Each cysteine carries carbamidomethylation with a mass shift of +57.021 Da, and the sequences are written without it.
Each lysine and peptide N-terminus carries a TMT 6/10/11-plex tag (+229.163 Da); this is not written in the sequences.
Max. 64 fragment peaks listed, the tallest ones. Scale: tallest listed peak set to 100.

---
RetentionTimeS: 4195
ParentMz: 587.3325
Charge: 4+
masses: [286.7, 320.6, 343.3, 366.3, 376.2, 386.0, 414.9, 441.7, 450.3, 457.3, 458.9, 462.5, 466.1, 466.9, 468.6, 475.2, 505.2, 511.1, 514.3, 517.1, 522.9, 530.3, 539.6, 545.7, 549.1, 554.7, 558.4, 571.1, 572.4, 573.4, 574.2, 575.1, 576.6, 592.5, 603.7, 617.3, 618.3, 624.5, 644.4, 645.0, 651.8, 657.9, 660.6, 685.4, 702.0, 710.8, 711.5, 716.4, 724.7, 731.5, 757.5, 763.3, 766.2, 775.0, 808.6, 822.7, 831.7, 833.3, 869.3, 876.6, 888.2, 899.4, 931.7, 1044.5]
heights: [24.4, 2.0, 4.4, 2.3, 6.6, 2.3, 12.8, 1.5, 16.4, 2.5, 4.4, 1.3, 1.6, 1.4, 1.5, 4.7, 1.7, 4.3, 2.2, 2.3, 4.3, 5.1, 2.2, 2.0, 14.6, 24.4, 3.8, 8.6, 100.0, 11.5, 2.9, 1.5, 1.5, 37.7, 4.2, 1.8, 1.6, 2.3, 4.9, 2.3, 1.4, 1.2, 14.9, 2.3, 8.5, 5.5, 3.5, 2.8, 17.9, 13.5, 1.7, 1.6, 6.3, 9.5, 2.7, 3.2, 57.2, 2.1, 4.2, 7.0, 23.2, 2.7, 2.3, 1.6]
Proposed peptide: GVACNPACFITQLLPVK, probability 0.99
Calculated mass: 2345.3005 Da | Mass error: +0.2 ppm | Matched intensity: 67% | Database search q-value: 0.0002 | Stretches of unproven order: G1-N5
Peak identities: 572.4 is y3 | 831.7 is b13(2+) | 286.7 is y3(2+) | 888.2 is b14(2+) | 724.7 is y10(2+) | 450.3 is b7(2+) | 660.6 is b10(2+) | 731.5 is b5 | 414.9 is b6(2+) | 573.4 is y3+i | 775.0 is b12(2+) | 571.1 is y8(2+) | 702.0 is b11-H2O(2+) | 376.2 is y1 | 710.8 is b11(2+) | 530.3 is b8(2+) | 644.4 is y9(2+) | 475.2 is y2 | 343.3 is y4(2+) | 899.4 is b7 | 808.6 is y12(2+) | 685.4 is y4

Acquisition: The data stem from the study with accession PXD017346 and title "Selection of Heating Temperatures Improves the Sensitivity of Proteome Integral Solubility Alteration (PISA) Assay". Sample origin: Homo sapiens. Experimental condition: material: cell line lysate. Cleavage enzyme: trypsin. Run on Orbitrap Fusion, fragmented with CID. Low-resolution MS/MS; allow 0.5 m/z on fragment masses.